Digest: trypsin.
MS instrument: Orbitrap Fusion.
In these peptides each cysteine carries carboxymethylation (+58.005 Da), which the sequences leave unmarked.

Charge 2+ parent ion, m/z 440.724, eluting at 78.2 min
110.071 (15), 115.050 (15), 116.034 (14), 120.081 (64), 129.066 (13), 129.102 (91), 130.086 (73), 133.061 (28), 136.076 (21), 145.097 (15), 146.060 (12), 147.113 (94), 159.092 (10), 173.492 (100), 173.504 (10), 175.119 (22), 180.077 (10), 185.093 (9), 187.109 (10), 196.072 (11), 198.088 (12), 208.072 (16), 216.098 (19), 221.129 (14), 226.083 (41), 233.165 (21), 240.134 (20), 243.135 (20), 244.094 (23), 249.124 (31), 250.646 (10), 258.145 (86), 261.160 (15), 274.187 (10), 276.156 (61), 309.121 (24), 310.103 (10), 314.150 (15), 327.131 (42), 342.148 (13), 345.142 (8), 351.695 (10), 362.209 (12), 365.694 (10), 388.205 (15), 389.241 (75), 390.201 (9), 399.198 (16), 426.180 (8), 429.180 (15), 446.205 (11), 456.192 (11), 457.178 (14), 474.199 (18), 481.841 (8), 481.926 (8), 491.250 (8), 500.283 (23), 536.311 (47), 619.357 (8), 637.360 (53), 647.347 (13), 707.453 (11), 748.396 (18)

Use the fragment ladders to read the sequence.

Precursor record: m/z 440.724 | charge 2+ | neutral mass 879.433 Da.

y series, C-terminal residue first, counted from water plus a proton (19.018):
y1 147.113: +128.095 = K
y2 276.156: +129.043 = E
y3 389.241: +113.085 = L/I
y4 536.311: +147.070 = F
y5 637.360: +101.049 = T
Subtract the last y ion from the whole peptide (MH+): 243.08 = possibly D + Q, or E + N (order not shown)

b series, read from the N-terminus, beginning at a proton (1.007):
b1 116.034: +115.027 = possibly D
b2 244.094: +128.060 = Q
b3 345.142: +101.048 = T

Combined: (115.027 Da)QTFLEK. These steps give only the mass of each gap. Leu and Ile weigh the same, so both are written L.

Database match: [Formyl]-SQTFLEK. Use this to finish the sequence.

- [Formyl]-S: calculated 115.027, observed 115.027
Calculated mass 879.434 Da; observed 879.433 Da.

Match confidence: 0.90
Interpreted peaks:
147.113 → y1
129.102 → y1-H2O
258.145 → y2-H2O
389.241 → y3
130.086 → y1-NH3
120.081 → immonium F
276.156 → y2
637.360 → y5
536.311 → y4
327.131 → b3-H2O
226.083 → b2-H2O
249.124 → int TF
244.094 → b2
233.165 → int FL-CO
243.135 → int LE
216.098 → a2
474.199 → b4-H2O
748.396 → y6-NH3
261.160 → int FL
116.034 → b1
221.129 → int TF-CO
362.209 → int TFL
491.250 → int TFLE
345.142 → b3